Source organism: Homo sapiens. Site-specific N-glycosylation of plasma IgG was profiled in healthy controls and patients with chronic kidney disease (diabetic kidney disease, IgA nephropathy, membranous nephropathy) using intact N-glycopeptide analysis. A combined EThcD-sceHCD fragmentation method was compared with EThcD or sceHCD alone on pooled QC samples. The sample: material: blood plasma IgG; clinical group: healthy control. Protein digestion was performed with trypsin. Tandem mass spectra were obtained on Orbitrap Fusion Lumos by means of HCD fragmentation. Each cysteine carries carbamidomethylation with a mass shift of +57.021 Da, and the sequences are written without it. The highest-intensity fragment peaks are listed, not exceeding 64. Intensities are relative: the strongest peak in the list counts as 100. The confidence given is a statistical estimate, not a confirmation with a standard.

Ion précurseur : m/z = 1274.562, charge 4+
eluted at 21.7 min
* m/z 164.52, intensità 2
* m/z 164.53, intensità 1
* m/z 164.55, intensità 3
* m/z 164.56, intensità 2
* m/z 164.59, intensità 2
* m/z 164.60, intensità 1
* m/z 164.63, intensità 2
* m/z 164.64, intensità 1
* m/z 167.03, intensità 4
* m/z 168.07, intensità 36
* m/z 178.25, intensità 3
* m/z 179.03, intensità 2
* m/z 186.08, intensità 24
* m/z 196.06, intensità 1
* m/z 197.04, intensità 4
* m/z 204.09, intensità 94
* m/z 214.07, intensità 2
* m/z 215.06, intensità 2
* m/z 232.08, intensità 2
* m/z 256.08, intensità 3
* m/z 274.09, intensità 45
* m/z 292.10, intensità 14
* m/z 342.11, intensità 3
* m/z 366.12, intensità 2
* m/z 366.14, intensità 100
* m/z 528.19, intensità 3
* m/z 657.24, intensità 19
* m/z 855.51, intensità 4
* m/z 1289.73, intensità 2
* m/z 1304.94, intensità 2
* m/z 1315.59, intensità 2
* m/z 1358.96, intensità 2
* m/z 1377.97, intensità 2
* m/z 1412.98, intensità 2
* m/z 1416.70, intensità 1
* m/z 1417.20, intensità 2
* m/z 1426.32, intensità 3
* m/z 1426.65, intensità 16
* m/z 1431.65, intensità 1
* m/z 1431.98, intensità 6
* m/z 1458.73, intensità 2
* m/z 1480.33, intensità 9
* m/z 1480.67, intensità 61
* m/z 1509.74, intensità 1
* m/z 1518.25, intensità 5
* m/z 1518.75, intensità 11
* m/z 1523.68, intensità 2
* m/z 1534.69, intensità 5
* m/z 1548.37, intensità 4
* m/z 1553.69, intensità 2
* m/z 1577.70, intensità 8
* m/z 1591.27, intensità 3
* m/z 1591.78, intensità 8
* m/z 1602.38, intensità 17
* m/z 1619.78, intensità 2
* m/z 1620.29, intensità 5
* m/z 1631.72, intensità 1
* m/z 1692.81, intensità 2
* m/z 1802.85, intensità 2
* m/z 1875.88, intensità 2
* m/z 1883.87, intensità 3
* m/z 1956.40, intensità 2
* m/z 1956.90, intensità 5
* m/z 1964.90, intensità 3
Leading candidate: no peptide assigned
Neutral mass: 5094.219 Da